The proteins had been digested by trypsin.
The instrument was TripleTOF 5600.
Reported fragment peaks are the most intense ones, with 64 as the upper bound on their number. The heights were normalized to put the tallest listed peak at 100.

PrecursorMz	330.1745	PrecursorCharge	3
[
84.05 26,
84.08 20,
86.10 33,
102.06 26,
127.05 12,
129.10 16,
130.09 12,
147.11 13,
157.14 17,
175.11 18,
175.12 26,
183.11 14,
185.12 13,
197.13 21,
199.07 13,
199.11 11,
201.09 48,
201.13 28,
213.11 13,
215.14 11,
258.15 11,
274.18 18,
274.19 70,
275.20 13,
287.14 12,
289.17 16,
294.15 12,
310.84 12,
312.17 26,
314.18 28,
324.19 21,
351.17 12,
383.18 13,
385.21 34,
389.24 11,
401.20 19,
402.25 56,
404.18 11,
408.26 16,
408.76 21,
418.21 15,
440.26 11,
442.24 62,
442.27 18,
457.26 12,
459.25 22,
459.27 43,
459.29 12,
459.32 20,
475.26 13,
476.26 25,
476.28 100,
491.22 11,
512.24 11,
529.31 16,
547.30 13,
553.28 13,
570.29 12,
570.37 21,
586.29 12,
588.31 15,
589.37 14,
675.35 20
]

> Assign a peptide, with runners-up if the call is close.
* AELSEGQVR	90%

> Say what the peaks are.
84.05 (immonium E-H2O), 86.10 (immonium L/I), 102.06 (immonium E), 175.12 (y1), 201.09 (b2), 274.19 (y2), 314.18 (b3), 385.21 (y3-NH3), 401.20 (b4), 402.25 (y3), 442.24 (y4-NH3), 459.27 (y4), 512.24 (b5-H2O), 570.29 (y5-H2O), 588.31 (y5), 675.35 (y6)

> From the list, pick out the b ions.
b2, b3 and b4.

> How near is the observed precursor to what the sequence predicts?
The calculated m/z comes out at 330.1735, for an error of +3.2 ppm.

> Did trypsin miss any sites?
It has none.